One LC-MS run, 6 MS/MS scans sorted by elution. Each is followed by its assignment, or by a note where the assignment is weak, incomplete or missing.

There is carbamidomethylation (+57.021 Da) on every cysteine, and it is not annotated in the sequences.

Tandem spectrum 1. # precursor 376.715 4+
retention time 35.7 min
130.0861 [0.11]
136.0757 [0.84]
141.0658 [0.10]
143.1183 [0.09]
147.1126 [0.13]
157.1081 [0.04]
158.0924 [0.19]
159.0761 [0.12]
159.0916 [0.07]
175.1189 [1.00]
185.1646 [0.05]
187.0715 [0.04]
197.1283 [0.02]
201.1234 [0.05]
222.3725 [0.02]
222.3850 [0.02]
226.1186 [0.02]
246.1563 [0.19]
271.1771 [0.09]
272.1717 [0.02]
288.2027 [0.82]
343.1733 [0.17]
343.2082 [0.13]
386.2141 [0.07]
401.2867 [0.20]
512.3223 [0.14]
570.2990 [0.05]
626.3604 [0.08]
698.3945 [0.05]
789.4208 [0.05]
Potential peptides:
- GERINKYNQLLR, 99%
Annotated peaks: 136.0757: Y immonium, 157.1081: y1-H2O, 158.0924: y1-NH3, 159.0761: a2, 175.1189: y1, 187.0715: b2, 271.1771: y2-NH3, 288.2027: y2, 343.1733: b3, 401.2867: y3, 512.3223: y4-NH3, 570.2990: b5, 626.3604: y5-NH3, 698.3945: b6, 789.4208: y6-NH3

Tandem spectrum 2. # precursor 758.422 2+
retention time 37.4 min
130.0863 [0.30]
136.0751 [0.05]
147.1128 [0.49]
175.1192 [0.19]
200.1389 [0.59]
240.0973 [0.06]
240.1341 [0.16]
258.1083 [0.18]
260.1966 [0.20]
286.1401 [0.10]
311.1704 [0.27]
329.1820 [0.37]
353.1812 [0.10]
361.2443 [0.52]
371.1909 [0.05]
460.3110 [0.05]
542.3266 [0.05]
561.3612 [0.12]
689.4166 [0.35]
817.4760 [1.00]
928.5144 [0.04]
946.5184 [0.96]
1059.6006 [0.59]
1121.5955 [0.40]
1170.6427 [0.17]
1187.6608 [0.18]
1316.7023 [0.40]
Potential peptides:
- AKEQLEGAGATVTLK, 99%
Annotated peaks: 130.0863: y1-NH3, 147.1128: y1, 200.1389: b2, 240.0973: EQ-H2O internal, 258.1083: EQ internal, 260.1966: y2, 311.1704: b3-H2O, 329.1820: b3, 353.1812: EQL-H2O internal, 361.2443: y3, 371.1909: EQL internal, 460.3110: y4, 561.3612: y5, 689.4166: y7, 817.4760: y9, 928.5144: y10-H2O, 946.5184: y10, 1059.6006: y11, 1170.6427: y12-NH3, 1187.6608: y12, 1316.7023: y13

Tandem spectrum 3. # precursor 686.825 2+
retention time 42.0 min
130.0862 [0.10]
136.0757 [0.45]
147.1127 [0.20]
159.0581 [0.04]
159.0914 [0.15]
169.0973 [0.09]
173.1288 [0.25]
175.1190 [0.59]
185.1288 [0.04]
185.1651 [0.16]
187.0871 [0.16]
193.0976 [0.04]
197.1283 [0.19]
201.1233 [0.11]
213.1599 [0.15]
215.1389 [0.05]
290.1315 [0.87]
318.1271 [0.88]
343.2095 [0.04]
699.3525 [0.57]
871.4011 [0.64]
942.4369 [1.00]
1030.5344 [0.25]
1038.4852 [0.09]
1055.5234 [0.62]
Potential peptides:
- MWIAGDGGNQPAR, 99%
Annotated peaks: 159.0914: W immonium, 169.0973: PA internal, 175.1190: y1, 185.1288: IA internal, 290.1315: a2, 318.1271: b2, 343.2095: y3, 699.3525: y7, 871.4011: y9, 942.4369: y10, 1055.5234: y11

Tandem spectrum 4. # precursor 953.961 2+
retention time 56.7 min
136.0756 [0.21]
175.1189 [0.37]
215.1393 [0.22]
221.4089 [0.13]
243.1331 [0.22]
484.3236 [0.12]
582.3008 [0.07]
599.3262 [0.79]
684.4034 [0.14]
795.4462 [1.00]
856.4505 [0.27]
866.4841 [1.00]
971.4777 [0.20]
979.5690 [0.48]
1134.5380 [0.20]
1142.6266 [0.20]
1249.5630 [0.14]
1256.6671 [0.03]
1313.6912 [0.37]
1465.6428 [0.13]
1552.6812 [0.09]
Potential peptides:
- MSDM(ox)LGNYIAPVPAQQR, 65%
- M(ox)SDMLGNYIAPVPAQQR, 30%
Localization is not certain.
Annotated peaks, taking the likeliest candidate: 136.0756: Y immonium, 175.1189: y1, 582.3008: y5-NH3, 599.3262: y5, 795.4462: y7, 866.4841: y8, 979.5690: y9, 1142.6266: y10, 1256.6671: y11, 1313.6912: y12

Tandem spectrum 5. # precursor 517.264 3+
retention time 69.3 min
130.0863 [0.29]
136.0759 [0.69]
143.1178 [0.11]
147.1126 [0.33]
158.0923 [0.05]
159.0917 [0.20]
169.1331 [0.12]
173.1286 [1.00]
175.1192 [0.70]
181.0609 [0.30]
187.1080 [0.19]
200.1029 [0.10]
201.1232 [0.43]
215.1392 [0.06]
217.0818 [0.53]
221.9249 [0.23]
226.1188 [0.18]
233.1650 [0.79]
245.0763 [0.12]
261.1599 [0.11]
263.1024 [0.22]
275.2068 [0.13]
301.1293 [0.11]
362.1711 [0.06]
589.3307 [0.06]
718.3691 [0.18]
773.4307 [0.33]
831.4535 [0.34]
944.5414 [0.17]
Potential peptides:
- DEFDVILEAAGDKK, 99%
Annotated peaks: 130.0863: y1-NH3, 147.1126: y1, 187.1080: y3-NH3++, 200.1029: AAG internal, 217.0818: a2, 245.0763: b2, 275.2068: y2, 362.1711: FDV internal, 589.3307: y6, 718.3691: y7, 831.4535: y8, 944.5414: y9

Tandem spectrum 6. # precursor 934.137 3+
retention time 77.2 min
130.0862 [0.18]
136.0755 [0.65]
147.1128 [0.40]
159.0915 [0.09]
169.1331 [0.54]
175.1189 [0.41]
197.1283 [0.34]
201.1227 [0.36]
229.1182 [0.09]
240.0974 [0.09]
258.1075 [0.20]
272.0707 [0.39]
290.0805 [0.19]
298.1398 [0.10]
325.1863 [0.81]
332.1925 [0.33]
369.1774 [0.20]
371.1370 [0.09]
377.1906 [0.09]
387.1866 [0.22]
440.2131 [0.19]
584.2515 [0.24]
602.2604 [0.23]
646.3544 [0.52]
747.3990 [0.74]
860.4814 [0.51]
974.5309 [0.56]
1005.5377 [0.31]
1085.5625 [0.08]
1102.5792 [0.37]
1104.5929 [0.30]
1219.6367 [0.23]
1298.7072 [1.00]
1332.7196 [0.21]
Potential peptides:
- ECVNVTVDPVQFNPVQNLTGSAVGQK, 90%
Annotated peaks: 130.0862: y1-NH3, 147.1128: y1, 169.1331: PV-CO internal, 197.1283: PV internal, 201.1227: VT internal, 272.0707: b2-H2O, 290.0805: b2, 325.1863: PVQ internal, 332.1925: y3, 371.1370: b3-H2O, 440.2131: DPVQ internal, 584.2515: b5-H2O, 602.2604: b5, 646.3544: y7, 747.3990: y8, 860.4814: y9, 974.5309: y10, 1085.5625: y11-NH3, 1102.5792: y11, 1298.7072: y13

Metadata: Digestion: trypsin. MS/MS acquired on Q Exactive.